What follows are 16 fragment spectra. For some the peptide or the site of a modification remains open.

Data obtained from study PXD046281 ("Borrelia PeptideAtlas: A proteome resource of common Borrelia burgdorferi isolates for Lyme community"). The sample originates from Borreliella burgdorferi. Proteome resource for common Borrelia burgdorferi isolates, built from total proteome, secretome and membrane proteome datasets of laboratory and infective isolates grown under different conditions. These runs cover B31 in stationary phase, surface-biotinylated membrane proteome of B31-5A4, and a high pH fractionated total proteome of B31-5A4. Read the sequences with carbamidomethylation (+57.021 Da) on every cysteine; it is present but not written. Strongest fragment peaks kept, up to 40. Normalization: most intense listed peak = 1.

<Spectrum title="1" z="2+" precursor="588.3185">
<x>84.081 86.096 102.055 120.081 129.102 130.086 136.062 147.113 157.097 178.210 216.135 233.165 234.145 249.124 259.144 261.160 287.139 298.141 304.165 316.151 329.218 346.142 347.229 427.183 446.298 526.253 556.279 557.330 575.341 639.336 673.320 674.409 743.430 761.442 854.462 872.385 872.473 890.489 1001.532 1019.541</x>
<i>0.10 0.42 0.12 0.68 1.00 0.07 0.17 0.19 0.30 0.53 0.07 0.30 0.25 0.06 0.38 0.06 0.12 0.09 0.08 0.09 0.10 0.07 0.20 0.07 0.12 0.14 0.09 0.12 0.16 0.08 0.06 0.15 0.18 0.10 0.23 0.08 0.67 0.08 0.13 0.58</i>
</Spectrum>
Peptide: VGLN(+0.98)ALMELSK, almost certain
Fragment annotation:
84.081 imm. K-NH3
86.096 imm. L/I
102.055 imm. E
129.102 a_2
130.086 y_1-NH3
147.113 y_1
157.097 b_2
216.135 y_2-H2O
234.145 y_2
329.218 y_3-H2O
347.229 y_3
1001.532 y_9-H2O
1019.541 y_9

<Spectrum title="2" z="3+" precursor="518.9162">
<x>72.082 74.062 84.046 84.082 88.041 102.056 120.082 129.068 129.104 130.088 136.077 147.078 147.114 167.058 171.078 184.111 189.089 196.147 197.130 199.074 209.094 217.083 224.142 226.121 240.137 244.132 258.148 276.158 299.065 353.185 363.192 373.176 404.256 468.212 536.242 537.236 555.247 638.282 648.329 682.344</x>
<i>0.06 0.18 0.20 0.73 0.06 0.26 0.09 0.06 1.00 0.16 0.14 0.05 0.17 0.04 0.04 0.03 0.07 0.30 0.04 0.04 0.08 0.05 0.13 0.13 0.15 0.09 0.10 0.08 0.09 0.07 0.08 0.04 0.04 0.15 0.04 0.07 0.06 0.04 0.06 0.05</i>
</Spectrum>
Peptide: no reliable match

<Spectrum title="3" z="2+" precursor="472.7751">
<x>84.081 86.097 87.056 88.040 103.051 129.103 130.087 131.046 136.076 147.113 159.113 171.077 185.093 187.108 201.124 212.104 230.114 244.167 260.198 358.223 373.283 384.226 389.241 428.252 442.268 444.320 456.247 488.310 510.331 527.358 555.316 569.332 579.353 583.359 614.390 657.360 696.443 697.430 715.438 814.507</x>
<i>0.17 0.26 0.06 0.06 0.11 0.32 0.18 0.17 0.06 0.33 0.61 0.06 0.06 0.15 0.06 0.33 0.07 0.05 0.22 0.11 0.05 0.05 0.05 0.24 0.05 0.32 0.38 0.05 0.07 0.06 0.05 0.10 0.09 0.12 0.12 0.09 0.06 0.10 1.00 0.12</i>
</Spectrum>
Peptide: IN(+0.98)NILN(+0.98)LK selected as M+1, highly likely
Fragment annotation:
84.081 imm. K-NH3
86.097 imm. L/I
87.056 imm. N
129.103 y_1-H2O
130.087 y_1-NH3
147.113 y_1
201.124 a_2
260.198 y_2
358.223 y_6^2
428.252 a_4
456.247 b_4
488.310 y_4
569.332 b_5
715.438 y_6

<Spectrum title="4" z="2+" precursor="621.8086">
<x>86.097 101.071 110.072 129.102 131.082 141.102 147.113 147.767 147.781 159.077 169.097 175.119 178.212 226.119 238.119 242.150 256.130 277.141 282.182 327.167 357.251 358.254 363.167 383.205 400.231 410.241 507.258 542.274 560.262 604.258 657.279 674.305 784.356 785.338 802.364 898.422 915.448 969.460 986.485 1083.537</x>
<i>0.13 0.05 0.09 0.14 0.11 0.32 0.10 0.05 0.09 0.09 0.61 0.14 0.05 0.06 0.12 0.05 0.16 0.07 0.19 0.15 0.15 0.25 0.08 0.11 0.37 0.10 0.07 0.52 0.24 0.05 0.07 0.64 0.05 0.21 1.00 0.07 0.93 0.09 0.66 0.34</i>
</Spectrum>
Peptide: ASPALQNCPQR selected as M+1, almost certain
Fragment annotation:
86.097 imm. L/I
101.071 imm. Q
131.082 a_2
141.102 internal PA-CO
159.077 b_2
169.097 internal PA
175.119 y_1
226.119 internal PQ
238.119 b_3-H2O
242.150 internal LQ
256.130 b_3
282.182 internal PAL
327.167 b_4
383.205 y_3-NH3
400.231 y_3
410.241 internal PALQ
542.274 y_9^2
560.262 y_4
657.279 y_5-NH3
674.305 y_5
785.338 y_6-NH3
802.364 y_6
898.422 y_7-NH3
915.448 y_7
969.460 y_8-NH3
986.485 y_8
1083.537 y_9

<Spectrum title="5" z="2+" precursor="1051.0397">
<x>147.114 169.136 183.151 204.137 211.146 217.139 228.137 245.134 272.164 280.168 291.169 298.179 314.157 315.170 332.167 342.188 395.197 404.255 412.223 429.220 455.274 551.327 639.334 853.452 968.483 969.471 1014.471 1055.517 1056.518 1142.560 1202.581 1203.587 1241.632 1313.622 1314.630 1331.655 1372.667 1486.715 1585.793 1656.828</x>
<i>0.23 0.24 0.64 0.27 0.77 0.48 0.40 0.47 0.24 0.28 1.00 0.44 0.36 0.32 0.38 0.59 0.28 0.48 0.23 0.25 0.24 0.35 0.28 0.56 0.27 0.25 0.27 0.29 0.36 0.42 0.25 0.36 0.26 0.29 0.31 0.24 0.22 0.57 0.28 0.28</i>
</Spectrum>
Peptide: INSPIMIQFSN(+0.98)SGSAFISGK selected as M+2, more likely than not; or INSPIMIQ(+0.98)FSN(+0.98)SGSAFISGK selected as M+1, less likely
Fragment annotation for the leading candidate:
147.114 y_1
204.137 y_2
228.137 b_2
280.168 internal SPI-H2O
291.169 y_3
298.179 internal SPI
315.170 b_3
342.188 internal PIM
395.197 b_4-NH3
404.255 y_4
412.223 b_4
429.220 internal SPIM
455.274 internal PIMI
551.327 y_5
853.452 y_9
968.483 y_10
969.471 y_10 13C
1055.517 y_11
1056.518 y_11 13C
1202.581 y_12
1203.587 y_12 13C
1313.622 y_13-NH3
1314.630 y_13-NH3 13C
1372.667 b_13-H2O

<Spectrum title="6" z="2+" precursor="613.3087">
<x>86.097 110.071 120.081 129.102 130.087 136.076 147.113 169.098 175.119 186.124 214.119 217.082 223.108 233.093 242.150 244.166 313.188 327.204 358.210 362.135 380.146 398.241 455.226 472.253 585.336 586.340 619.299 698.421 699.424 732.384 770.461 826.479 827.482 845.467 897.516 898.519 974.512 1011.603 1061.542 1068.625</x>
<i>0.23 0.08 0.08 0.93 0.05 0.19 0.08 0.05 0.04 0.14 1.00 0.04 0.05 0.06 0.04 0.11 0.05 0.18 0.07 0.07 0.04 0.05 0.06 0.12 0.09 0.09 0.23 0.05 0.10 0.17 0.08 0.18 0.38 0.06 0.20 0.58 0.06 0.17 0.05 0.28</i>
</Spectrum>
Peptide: YSELIGNLCR selected as M+1, almost certain
Fragment annotation:
86.097 imm. L/I
136.076 imm. Y
175.119 y_1
223.108 a_2
233.093 b_2-H2O
362.135 b_3-H2O
380.146 b_3
619.299 y_5
732.384 y_6
845.467 y_7
974.512 y_8
1061.542 y_9

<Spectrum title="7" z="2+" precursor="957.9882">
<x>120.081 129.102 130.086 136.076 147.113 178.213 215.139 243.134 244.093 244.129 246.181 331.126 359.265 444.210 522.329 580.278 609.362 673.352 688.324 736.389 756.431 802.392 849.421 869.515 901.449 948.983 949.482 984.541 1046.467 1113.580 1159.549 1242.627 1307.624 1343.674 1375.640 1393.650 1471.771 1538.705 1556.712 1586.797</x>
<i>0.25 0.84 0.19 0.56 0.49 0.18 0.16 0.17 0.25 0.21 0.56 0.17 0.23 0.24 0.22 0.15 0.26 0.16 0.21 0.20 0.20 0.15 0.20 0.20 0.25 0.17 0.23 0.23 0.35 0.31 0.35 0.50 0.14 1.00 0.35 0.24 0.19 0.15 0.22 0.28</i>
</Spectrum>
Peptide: none found

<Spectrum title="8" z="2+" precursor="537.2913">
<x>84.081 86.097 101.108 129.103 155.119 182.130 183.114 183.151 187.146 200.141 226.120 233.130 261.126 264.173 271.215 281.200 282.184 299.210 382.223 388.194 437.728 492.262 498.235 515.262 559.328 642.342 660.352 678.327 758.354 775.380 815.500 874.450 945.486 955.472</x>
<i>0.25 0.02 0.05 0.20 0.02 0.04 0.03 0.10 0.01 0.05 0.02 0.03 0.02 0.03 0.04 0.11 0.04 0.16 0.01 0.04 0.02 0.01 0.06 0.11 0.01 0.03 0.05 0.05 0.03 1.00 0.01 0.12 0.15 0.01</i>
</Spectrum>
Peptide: no confident match

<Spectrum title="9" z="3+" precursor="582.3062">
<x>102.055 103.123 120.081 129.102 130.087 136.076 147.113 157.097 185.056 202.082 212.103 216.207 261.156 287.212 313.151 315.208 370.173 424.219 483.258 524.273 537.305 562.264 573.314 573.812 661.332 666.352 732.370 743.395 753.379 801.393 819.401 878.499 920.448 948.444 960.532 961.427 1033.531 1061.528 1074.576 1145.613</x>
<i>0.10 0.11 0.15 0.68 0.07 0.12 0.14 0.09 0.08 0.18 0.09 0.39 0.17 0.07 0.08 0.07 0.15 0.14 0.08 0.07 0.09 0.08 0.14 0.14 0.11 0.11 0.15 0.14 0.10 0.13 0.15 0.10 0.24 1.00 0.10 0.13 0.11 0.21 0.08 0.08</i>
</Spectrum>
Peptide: unassigned

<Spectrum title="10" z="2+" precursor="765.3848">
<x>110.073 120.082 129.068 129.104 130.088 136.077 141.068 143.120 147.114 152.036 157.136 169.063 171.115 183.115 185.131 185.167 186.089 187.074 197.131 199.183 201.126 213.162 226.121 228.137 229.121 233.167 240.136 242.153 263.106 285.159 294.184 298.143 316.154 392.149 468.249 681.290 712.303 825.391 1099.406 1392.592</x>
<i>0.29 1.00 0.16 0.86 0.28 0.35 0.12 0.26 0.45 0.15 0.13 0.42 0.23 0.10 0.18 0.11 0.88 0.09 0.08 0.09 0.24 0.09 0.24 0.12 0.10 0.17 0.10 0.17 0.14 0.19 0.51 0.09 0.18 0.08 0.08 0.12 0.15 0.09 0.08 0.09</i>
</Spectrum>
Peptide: unidentified

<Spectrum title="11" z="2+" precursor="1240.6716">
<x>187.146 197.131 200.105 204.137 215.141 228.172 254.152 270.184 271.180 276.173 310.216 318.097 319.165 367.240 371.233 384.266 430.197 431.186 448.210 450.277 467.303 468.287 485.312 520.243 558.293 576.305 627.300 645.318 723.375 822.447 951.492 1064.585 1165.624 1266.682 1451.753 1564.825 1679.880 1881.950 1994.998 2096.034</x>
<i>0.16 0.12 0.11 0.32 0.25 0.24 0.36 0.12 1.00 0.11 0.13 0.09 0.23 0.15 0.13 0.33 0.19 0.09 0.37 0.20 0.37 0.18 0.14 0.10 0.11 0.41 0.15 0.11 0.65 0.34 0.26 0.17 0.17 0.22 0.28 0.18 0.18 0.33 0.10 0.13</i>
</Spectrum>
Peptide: (+42.01)-VKLTISDDLGQTTLEVFKEDGK selected as M+2, almost certain
Fragment annotation:
187.146 internal LT-CO
197.131 internal LT-H2O
204.137 y_2
215.141 internal LT
270.184 b_2
276.173 internal FK
318.097 internal SDD
319.165 y_3
430.197 y_4-H2O
431.186 y_4-NH3
448.210 y_4
520.243 internal FKED
558.293 y_5-H2O
576.305 y_5
723.375 y_6
822.447 y_7
951.492 y_8
1064.585 y_9
1165.624 y_10
1266.682 y_11
1451.753 y_13
1564.825 y_14
1679.880 y_15
1881.950 y_17
1994.998 y_18
2096.034 y_19

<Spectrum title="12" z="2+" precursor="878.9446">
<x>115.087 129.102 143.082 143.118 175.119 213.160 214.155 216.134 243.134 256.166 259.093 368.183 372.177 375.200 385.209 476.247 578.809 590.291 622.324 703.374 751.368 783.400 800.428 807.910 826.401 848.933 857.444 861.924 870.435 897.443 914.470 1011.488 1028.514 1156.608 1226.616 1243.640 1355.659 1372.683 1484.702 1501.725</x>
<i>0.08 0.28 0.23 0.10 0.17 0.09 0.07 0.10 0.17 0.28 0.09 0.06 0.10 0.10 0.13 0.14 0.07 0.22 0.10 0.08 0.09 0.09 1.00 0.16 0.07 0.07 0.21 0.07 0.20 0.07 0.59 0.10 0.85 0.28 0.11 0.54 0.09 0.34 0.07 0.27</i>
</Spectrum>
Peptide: (+42.01)-VLEESKNNPINTAER selected as M+1, highly likely
Fragment annotation:
175.119 y_1
216.134 internal SK
243.134 internal LE
259.093 internal EE
372.177 internal LEE
375.200 y_3
476.247 y_4
578.809 y_10^2
590.291 y_5
622.324 y_11^2
703.374 y_6
751.368 y_13^2
783.400 y_7-NH3
800.428 y_7
807.910 y_14^2
897.443 y_8-NH3
914.470 y_8
1011.488 y_9-NH3
1028.514 y_9
1156.608 y_10
1226.616 y_11-NH3
1243.640 y_11
1355.659 y_12-NH3
1372.683 y_12
1484.702 y_13-NH3
1501.725 y_13

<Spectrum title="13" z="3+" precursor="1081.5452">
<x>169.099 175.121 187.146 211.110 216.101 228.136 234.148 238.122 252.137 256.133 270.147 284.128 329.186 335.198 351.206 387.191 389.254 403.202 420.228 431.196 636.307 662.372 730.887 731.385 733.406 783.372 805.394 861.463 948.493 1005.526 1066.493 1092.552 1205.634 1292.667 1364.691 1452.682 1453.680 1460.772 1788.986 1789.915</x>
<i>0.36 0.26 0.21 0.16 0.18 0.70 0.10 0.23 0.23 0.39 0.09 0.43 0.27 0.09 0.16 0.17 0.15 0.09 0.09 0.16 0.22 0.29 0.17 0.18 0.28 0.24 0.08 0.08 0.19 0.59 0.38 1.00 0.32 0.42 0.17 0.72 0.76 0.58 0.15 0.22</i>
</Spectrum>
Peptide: none found

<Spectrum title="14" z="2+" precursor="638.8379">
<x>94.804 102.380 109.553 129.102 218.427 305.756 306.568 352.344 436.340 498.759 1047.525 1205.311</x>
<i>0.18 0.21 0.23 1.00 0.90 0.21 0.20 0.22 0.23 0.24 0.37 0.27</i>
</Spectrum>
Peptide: no peptide assigned

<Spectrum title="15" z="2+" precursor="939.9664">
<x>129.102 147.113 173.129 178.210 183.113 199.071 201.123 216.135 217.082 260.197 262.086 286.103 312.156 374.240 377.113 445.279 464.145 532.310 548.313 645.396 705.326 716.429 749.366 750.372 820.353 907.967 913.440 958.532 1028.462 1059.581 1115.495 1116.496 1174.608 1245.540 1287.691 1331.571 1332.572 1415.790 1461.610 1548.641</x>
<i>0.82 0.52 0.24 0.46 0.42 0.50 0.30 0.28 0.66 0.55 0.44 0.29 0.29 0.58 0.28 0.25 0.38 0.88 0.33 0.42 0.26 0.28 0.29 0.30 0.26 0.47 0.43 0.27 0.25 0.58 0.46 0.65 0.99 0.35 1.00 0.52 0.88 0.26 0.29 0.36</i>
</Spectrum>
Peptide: M(+15.99)NDSKLDTNQALSANLK, almost certain
Fragment annotation:
129.102 y_1-H2O
147.113 y_1
173.129 internal LS-CO
183.113 internal LS-H2O
199.071 internal DT-H2O
201.123 internal LS
216.135 internal SK
217.082 internal DT
260.197 y_2
262.086 b_2
374.240 y_3
377.113 b_3
445.279 y_4
464.145 b_4
532.310 y_5
645.396 y_6
705.326 b_6
716.429 y_7
820.353 b_7
907.967 precursor-CH4SO^2
958.532 y_9
1059.581 y_10
1174.608 y_11
1287.691 y_12
1415.790 y_13

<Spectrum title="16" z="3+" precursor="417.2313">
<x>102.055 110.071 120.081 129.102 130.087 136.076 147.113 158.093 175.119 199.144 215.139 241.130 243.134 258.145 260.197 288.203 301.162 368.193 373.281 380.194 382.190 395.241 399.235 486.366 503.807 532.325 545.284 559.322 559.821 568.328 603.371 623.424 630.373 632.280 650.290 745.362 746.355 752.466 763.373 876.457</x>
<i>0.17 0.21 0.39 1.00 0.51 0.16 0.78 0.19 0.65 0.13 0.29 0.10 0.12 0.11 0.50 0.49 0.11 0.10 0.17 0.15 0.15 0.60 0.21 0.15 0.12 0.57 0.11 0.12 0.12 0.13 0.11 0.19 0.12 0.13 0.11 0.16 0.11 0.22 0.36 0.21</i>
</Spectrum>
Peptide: (+42.01)-LSRYNSIINK, highly likely
Fragment annotation:
129.102 y_1-H2O
130.087 y_1-NH3
136.076 imm. Y
147.113 y_1
215.139 a_2
243.134 b_2
382.190 b_6^2
399.235 b_3
745.362 b_6-H2O
746.355 b_6-H2O 13C
763.373 b_6
876.457 b_7